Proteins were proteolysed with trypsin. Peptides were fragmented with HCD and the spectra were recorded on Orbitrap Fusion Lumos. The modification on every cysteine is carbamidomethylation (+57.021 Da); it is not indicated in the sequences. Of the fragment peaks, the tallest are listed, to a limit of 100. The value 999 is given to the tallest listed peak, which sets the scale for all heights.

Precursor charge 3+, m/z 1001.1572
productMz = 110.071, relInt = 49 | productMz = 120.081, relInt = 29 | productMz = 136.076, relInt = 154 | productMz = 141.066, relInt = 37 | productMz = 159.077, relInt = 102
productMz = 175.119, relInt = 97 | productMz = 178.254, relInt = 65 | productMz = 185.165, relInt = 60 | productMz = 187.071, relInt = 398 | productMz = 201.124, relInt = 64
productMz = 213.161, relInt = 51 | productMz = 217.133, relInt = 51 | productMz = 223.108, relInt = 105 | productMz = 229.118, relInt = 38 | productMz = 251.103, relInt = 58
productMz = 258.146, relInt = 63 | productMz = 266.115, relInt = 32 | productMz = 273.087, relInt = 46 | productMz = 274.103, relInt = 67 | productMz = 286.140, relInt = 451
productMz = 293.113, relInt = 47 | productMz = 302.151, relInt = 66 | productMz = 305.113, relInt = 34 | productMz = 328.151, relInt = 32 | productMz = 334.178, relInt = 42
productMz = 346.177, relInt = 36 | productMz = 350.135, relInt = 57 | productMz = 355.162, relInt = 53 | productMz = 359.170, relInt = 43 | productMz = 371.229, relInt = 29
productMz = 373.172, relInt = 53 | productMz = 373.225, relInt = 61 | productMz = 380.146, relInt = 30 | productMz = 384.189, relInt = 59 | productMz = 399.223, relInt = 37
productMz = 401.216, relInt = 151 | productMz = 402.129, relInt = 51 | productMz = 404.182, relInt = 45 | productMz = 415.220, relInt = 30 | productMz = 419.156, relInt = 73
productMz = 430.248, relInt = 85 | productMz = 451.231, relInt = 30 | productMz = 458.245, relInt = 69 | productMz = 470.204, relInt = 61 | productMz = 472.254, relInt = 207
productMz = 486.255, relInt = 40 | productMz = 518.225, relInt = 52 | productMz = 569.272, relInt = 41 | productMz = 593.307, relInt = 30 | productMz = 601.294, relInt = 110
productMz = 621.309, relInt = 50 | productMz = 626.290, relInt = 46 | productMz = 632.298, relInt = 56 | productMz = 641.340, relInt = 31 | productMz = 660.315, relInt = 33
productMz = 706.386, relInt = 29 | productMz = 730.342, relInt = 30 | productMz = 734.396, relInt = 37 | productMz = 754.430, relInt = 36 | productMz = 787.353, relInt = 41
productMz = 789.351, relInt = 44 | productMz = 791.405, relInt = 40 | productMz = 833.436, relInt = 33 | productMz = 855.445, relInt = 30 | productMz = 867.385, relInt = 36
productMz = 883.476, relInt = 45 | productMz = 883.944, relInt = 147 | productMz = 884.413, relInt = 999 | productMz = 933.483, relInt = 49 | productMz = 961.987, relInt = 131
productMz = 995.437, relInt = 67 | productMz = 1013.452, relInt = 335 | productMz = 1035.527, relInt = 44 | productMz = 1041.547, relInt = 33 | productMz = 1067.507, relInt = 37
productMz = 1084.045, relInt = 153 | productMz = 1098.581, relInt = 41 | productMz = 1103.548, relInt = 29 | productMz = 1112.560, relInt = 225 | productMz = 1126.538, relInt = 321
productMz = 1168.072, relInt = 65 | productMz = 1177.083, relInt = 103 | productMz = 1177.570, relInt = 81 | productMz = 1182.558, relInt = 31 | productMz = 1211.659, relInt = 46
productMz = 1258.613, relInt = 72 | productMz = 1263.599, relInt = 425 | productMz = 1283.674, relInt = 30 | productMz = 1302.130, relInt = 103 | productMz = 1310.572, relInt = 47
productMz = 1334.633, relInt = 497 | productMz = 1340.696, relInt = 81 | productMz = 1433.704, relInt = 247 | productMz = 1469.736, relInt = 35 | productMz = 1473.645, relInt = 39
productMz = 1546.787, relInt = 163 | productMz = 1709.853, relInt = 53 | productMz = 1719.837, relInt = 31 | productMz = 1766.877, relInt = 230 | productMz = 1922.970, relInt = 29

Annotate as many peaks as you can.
{"110.071": "imm. H", "120.081": "imm. F", "136.076": "imm. Y", "159.077": "a2", "175.119": "y1", "185.165": "int. VL-CO", "187.071": "b2", "201.124": "int. LS", "213.161": "int. VL", "223.108": "int. SY-CO", "229.118": "int. EV", "251.103": "int. SY", "258.146": "a3", "286.140": "b3", "293.113": "int. YE", "302.151": "int. GPF", "334.178": "int. GYL", "350.135": "int. YEG", "359.170": "int. GPFG", "371.229": "a4", "380.146": "int. SYE", "384.189": "y3-NH3", "399.223": "b4", "401.216": "y3", "451.231": "int. AHLE", "472.254": "y4", "486.255": "b5", "601.294": "y5", "621.309": "int. PFGVGY", "632.298": "y11^2+", "730.342": "y6", "787.353": "y7", "867.385": "y8-NH3", "883.944": "y16^2+", "884.413": "y8", "933.483": "y17^2+", "961.987": "y18^2+", "995.437": "y9-H2O", "1013.452": "y9", "1035.527": "y19^2+", "1084.045": "y20^2+", "1103.548": "y21-H2O^2+", "1112.560": "y21^2+", "1126.538": "y10", "1168.072": "y22-H2O^2+", "1177.083": "y22^2+", "1258.613": "y23^2+", "1263.599": "y11", "1302.130": "y24^2+", "1334.633": "y12", "1433.704": "y13", "1546.787": "y14", "1709.853": "y15", "1766.877": "y16", "1922.970": "y18"}

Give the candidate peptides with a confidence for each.
GEVLSYEGPFGVGYLVAHLEPGEEAPER
Conf.: confident
Also possible: n/a

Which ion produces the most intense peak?
The ion y8 gives the peak at m/z 884.413; it corresponds to the last 8 residues (PGEEAPER), charge 1+.

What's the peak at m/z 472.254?
The annotation at m/z 472.254 is y4, which stands for the last 4 residues (APER), charge 1+.

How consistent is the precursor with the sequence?
Calculated m/z 1001.1574 implies an error of -0.2 ppm.

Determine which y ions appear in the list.
y1, y3, y4, y5, y6, y7, y8, y9, y10, y11, y12, y13, y14, y15, y16, y17, y18, y19, y20, y21, y22, y23 and y24.